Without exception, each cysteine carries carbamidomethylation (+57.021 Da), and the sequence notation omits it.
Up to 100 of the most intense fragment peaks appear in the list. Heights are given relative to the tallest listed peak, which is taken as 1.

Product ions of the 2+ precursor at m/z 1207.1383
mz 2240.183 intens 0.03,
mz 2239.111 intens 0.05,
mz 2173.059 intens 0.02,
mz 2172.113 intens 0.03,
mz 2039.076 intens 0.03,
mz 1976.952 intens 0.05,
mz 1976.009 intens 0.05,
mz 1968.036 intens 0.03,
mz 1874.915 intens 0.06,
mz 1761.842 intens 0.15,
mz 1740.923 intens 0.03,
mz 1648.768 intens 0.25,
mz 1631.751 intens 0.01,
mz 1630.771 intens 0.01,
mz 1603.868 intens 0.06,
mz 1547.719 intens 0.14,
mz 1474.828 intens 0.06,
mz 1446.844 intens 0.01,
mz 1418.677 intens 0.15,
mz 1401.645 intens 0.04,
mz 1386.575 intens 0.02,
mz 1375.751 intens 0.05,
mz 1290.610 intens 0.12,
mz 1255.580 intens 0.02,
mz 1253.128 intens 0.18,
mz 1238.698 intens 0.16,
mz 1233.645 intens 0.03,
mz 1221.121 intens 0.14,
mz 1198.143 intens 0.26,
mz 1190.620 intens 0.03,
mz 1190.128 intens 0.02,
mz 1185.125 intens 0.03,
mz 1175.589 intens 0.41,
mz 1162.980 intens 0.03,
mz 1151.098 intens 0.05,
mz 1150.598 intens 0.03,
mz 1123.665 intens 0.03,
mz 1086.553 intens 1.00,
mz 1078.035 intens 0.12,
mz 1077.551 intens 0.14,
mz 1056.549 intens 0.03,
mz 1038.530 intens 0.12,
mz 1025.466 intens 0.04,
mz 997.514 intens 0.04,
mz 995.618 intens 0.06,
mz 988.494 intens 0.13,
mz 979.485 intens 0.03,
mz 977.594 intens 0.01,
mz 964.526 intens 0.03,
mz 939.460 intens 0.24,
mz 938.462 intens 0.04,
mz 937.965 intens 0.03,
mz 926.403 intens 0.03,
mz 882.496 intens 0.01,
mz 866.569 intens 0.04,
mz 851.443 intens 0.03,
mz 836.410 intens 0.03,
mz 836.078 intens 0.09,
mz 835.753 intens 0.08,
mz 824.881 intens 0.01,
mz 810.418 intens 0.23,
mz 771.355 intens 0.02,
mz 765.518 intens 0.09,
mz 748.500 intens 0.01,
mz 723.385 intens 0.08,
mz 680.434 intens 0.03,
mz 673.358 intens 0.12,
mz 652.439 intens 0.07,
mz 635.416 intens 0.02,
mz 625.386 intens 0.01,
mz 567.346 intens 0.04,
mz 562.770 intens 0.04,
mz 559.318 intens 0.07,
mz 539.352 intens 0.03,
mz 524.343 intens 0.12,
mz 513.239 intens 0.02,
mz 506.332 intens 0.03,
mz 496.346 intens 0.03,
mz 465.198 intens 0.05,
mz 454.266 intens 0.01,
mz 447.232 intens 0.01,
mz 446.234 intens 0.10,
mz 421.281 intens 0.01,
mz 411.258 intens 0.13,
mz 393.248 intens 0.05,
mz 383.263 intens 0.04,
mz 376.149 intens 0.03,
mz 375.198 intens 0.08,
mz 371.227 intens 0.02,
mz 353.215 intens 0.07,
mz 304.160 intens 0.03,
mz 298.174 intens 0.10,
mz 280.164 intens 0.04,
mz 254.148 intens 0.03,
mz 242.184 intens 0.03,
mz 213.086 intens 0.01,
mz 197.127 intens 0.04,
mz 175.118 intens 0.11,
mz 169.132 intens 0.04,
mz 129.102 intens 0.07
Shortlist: {"LKPVTLLTEQDHVEHNLAAER": "99%"}
PTMs: none; Bond coverage: 19 of 20; Protein match: Acetyl-coenzyme A thioesterase (ACOT12, Q8WYK0); Measured neutral mass: 2412.262 Da
Peak assignments: 169.132 = int. PV-28 | 175.118 = y1 | 197.127 = int. PV | 242.184 = b2 | 280.164 = int. PVT-18 | 298.174 = int. PVT | 304.160 = y2 | 375.198 = y3 | 411.258 = int. PVTL | 421.281 = b4-17 | 446.234 = y4 | 524.343 = int. PVTLL | 539.352 = b5 | 559.318 = y5 | 625.386 = int. PVTLLT | 635.416 = b6-17 | 652.439 = b6 | 673.358 = y6 | 748.500 = b7-17 | 765.518 = b7 | 810.418 = y7 | 824.881 = y14^2 | 866.569 = b8 | 937.965 = y16^2 | 938.462 = y16^2 13C | 939.460 = y8 | 977.594 = b9-18 | 979.485 = y17-18^2 | 988.494 = y17^2 | 995.618 = b9 | 1038.530 = y9 | 1077.551 = y19-18^2 | 1078.035 = y19-17^2 | 1086.553 = y19^2 | 1123.665 = b10 | 1150.598 = y20^2 | 1151.098 = y20^2 13C | 1175.589 = y10 | 1198.143 = parent-18^2 | 1238.698 = b11 | 1290.610 = y11 | 1375.751 = b12 | 1401.645 = y12-17 | 1418.677 = y12 | 1474.828 = b13 | 1547.719 = y13 | 1603.868 = b14 | 1630.771 = y14-18 | 1631.751 = y14-17 | 1648.768 = y14 | 1740.923 = b15 | 1761.842 = y15 | 1874.915 = y16 | 1968.036 = b17 | 2039.076 = b18 | 2172.113 = y19

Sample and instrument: Species of origin: Homo sapiens. The experiment used HCD for fragmentation.